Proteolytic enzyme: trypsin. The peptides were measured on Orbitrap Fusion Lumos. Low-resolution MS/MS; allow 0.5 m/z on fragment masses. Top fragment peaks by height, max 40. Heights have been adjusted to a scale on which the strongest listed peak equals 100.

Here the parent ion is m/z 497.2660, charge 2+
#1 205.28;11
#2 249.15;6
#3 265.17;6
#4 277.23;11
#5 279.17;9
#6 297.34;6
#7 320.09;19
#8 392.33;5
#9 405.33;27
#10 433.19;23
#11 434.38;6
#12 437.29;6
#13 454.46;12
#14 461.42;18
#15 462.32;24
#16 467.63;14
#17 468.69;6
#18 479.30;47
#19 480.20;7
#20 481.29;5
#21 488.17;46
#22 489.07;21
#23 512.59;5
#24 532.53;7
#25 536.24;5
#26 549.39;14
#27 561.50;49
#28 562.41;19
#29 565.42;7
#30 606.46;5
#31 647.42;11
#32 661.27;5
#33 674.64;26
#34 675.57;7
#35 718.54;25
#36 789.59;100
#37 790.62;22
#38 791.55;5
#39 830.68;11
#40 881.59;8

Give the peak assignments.
mz,ion
462.32,y(4)
561.50,y(5)
674.64,y(6)
789.59,y(7)
205.28,b(2)
320.09,b(3)
433.19,b(4)
532.53,b(5)
647.42,b(6)
405.33,a(4)
488.17,precursor-H2O 2+
434.38,b(4) M+1
562.41,y(5) M+1
675.57,y(6) M+1
790.62,y(7) M+1

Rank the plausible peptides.
#1 GFDIVDSIK	99%

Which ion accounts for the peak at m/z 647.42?
Identity of m/z 647.42: b(6) - the first 6 residues (GFDIVD), charge 1+.

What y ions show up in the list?
y4, y5, y6 and y7.

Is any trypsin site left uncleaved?
It has none.

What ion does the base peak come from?
It is y(7) at m/z 789.59: the last 7 residues (DIVDSIK), charge 1+.